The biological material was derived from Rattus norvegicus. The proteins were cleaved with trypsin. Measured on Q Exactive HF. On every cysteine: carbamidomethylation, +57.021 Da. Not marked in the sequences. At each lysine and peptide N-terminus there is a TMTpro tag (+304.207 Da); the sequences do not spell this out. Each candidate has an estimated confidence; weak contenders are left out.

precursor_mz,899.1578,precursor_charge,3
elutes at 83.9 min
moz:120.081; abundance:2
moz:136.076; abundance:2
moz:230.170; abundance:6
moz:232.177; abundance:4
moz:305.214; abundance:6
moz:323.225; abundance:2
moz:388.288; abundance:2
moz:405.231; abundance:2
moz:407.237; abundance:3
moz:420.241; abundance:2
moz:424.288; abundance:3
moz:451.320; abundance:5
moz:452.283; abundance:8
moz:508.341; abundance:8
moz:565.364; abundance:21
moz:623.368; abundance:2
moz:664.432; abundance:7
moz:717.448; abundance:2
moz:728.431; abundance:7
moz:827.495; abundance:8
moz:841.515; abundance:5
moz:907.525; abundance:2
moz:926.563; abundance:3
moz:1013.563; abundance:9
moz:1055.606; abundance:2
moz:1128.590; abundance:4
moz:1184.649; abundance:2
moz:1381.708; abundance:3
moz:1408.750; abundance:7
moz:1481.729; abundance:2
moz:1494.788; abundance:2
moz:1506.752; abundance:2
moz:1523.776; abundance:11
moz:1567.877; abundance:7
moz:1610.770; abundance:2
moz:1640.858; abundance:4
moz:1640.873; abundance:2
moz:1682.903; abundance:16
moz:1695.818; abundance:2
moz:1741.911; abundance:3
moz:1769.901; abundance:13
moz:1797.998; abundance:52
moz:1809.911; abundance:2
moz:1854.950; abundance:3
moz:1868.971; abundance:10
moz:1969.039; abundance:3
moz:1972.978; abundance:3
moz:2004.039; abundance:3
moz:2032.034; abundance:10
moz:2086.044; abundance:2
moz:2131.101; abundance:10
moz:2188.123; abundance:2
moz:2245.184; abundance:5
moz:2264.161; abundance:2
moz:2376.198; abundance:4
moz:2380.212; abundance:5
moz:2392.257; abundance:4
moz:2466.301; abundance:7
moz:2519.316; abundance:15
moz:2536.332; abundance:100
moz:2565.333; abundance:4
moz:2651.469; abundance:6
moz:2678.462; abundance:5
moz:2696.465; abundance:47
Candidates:
#1 FLYLGDDRNIEEVYVGGK, very strong
Molecular formula: C111[13C]14H193N25[15N]4O36; Calculated monoisotopic mass: 2694.4514 Da; Precursor error: +0.1 ppm; From protein: Guanine deaminase (Gda, Q9WTT6); Protein positions: 428-445; Species: Rattus norvegicus; Precursor neutral mass: 2694.452 Da; Residues whose order the peaks leave open: G5-D6, R8-I10
Peaks accounted for: [(120.081, "imm F"), (136.076, "imm Y"), (305.214, "tag ion"), (424.288, "a1"), (451.320, "y1"), (452.283, "b1"), (508.341, "y2"), (565.364, "b2"), (664.432, "y4"), (728.431, "b3"), (827.495, "y5"), (841.515, "b4"), (926.563, "y6"), (1013.563, "b6"), (1055.606, "y7"), (1128.590, "b7"), (1184.649, "y8"), (1381.708, "b9-NH3"), (1494.788, "b10-NH3"), (1567.877, "y11"), (1640.858, "b11"), (1682.903, "y12"), (1741.911, "a12"), (1769.901, "b12"), (1854.950, "y14"), (1868.971, "b13"), (2004.039, "a14"), (2032.034, "b14"), (2131.101, "b15"), (2188.123, "b16")]